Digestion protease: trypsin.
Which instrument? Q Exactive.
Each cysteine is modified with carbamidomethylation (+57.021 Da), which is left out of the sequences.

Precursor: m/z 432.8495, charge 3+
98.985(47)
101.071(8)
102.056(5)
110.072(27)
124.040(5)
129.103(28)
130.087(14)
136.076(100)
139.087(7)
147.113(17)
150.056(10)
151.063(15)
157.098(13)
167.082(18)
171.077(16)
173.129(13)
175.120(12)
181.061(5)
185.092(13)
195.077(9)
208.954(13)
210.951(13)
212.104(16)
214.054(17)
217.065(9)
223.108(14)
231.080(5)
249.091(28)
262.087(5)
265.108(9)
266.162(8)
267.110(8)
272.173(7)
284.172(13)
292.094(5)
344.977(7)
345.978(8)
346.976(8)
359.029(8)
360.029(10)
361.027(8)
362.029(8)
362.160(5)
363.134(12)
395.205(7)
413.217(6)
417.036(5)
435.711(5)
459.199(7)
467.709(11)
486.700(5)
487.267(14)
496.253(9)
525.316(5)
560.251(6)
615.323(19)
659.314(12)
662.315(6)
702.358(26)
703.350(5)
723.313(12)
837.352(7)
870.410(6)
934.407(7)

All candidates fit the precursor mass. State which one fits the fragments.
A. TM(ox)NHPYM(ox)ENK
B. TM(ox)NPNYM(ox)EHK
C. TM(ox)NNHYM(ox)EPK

(B)
Ion matches (b and y): 5 for A, 11 for B and 5 for C.

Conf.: 99%
Peak labels:
ion	m/z
y1	147.113
y2	284.172
y3	413.217
y4	560.251
y5	723.313
y5++	362.160
y6	837.352
y7	934.407
y7++	467.709
b2	249.091
b3	363.134
y1-H2O	129.103
y1-NH3	130.087
y2-H2O	266.162
y3-H2O	395.205
y4-CH4SO	496.253
y5-CH4SO	659.314
y7-CH4SO	870.410
y7-CH4SO++	435.711
y7-NH3++	459.199
b2-CH4SO	185.092
b2-H2O	231.080
Imm-E	102.056
Imm-H	110.072
Imm-Y	136.076